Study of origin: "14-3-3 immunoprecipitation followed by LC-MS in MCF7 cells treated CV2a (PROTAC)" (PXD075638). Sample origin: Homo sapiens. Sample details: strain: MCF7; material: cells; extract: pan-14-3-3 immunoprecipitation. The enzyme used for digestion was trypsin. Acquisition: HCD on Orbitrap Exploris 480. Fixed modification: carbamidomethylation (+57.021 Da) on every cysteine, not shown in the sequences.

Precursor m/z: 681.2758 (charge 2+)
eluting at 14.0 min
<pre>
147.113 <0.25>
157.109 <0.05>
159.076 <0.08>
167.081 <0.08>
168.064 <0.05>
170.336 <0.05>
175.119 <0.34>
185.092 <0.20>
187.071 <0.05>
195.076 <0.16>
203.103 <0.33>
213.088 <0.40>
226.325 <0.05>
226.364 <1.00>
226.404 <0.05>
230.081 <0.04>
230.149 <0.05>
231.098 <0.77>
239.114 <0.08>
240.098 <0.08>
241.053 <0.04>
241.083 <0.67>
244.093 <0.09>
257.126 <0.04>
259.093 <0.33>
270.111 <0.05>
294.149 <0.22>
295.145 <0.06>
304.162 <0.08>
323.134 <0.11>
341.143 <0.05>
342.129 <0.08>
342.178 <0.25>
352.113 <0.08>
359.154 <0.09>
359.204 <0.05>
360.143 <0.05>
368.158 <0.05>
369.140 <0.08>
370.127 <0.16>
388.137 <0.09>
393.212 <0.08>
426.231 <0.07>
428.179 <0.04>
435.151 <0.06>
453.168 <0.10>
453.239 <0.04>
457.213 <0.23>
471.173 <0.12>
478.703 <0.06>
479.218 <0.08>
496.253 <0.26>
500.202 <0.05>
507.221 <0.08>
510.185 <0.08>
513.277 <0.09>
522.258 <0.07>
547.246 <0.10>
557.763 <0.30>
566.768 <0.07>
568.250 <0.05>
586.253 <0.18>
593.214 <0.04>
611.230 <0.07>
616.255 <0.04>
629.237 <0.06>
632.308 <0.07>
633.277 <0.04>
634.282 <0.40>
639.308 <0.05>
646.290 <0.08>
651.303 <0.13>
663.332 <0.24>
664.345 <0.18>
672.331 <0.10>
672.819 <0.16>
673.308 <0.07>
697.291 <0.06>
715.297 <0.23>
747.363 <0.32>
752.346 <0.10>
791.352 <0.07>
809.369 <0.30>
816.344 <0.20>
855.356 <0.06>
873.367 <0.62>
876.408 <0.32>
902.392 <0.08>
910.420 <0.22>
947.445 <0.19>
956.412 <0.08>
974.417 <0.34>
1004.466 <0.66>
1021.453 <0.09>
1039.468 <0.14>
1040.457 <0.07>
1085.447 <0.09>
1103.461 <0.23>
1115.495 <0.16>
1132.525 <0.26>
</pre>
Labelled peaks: 147.113: y1 | 294.149: y2 | 457.213: y3 | 586.253: y4 | 715.297: y5 | 816.344: y6 | 873.367: y7 | 974.417: y8 | 1103.461: y9 | 259.093: b2 | 388.137: b3 | 230.149: y2-CH4SO | 393.212: y3-CH4SO | 522.258: y4-CH4SO | 568.250: y4-H2O | 651.303: y5-CH4SO | 697.291: y5-H2O | 752.346: y6-CH4SO | 809.369: y7-CH4SO | 855.356: y7-H2O | 428.179: y7-H2O²⁺ | 910.420: y8-CH4SO | 956.412: y8-H2O | 478.703: y8-H2O²⁺ | 1085.447: y9-H2O | 241.083: b2-H2O | 370.127: b3-H2O | 471.173: b4-H2O | 629.237: b6-H2O | 231.098: a2 | 360.143: a3
Proposed peptide: EEETGTEEYM(ox)K - 99%
Formula: C55H84N12O26S
Calculated mass: 1360.5340 Da
Bonds covered: 9 of 10
Source protein: Insulin receptor substrate 1 (IRS1, P35568)
Protein positions: 933-943
Observed mass: 1360.537 Da